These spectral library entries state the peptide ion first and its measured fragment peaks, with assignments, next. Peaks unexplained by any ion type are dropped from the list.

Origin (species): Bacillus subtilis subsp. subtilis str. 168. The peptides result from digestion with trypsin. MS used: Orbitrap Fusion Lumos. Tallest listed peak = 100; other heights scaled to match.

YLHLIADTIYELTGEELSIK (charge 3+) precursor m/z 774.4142
300.156	14 (internal IAD)
314.207	12 (internal LSI)
347.229	17 (y3)
414.213	18 (b3)
460.313	19 (y4)
527.298	17 (b4)
551.284	26 (y10-NH3 2+)
602.323	24 (b10 2+)
640.381	14 (b5)
641.332	17 (y11 2+)
666.845	64 (b11 2+)
718.398	29 (y6)
764.906	20 (b13-H2O 2+)
826.445	20 (b7)
876.467	100 (y8)
909.483	25 (b8-H2O)
927.493	47 (b8)
989.552	63 (y9)
1022.567	28 (b9-H2O)
1040.576	54 (b9)
1101.558	20 (y10-NH3)
1118.593	44 (y10)
1203.643	21 (b10)
1281.654	20 (y11)
1332.681	33 (b11)
1333.684	54 (b11 M+1)
Confidence: near certain

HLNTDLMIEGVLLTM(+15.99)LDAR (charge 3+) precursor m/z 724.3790
175.119	9 (y1)
227.175	8 (internal LL)
243.134	9 (internal IE)
246.156	20 (y2)
361.183	10 (y3)
418.220	12 (y7 2+)
469.741	26 (b8 2+)
474.266	15 (y4)
474.761	15 (y8 2+)
534.263	17 (b9 2+)
562.774	38 (b10 2+)
581.269	8 (b5)
612.308	47 (b11 2+)
621.302	25 (y5)
658.353	14 (y6-CH4SO)
668.850	59 (b12 2+)
694.352	27 (b6)
722.350	100 (y6)
775.915	14 (b14 2+)
825.392	61 (b7)
835.434	45 (y7)
884.518	23 (y8-CH4SO)
948.518	59 (y8)
1040.612	10 (y10-CH4SO)
1067.520	16 (b9)
1104.608	15 (y10)
1124.539	48 (b10)
1223.606	35 (b11)
1336.694	18 (b12)
1337.695	19 (b12 M+1)
Confidence: near certain

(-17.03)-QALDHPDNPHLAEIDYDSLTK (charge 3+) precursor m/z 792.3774
129.102	28 (y1-H2O)
130.086	11 (y1-NH3)
136.076	10 (immonium Y)
147.113	23 (y1)
248.161	26 (y2)
349.162	12 (internal NPH)
448.277	20 (y4)
520.251	37 (a5)
548.246	51 (b5)
554.744	100 (b10 2+)
611.286	55 (b11 2+)
702.856	22 (y12 2+)
711.326	44 (b13 2+)
726.365	15 (y6)
751.381	25 (y13 2+)
767.867	24 (b14 2+)
786.373	22 (precursor-H2O 3+)
786.706	36 (precursor-NH3 3+)
825.381	30 (b15 2+)
841.392	19 (y7)
874.369	38 (b8)
914.440	44 (y16 2+)
954.474	19 (y8)
964.425	26 (b17 2+)
971.419	19 (b9)
1007.940	16 (b18 2+)
1083.518	31 (y9)
1154.557	45 (y10)
1267.639	50 (y11)
Confidence: near certain